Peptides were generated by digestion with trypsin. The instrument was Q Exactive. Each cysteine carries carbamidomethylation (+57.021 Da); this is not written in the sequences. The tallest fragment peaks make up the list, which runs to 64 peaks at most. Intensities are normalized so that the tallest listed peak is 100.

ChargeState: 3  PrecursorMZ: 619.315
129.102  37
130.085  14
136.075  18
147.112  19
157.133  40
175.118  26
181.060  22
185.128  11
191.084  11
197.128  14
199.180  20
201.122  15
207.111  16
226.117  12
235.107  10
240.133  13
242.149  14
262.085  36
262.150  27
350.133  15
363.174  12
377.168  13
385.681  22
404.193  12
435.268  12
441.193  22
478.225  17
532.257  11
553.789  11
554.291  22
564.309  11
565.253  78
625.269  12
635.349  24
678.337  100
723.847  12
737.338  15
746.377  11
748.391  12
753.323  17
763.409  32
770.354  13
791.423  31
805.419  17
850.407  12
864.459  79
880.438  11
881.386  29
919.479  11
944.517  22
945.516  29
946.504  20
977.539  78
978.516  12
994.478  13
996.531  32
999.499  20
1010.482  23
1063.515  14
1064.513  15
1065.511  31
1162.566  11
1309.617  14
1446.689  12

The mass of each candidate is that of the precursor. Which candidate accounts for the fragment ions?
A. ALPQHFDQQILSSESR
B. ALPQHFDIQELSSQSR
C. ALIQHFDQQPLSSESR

(A)

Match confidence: 0.99
What each peak is: y1 (175.118), y2 (262.150), y4 (478.225), y5 (565.253), y6 (678.337), y7 (791.423), y8 (919.479), y10 (1162.566), y11 (1309.617), y12 (1446.689), y12^2+ (723.847), b2 (185.128), b9 (1065.511), a2 (157.133), int PQH (363.174), int PQHFD (625.269), int PQHFDQ (753.323)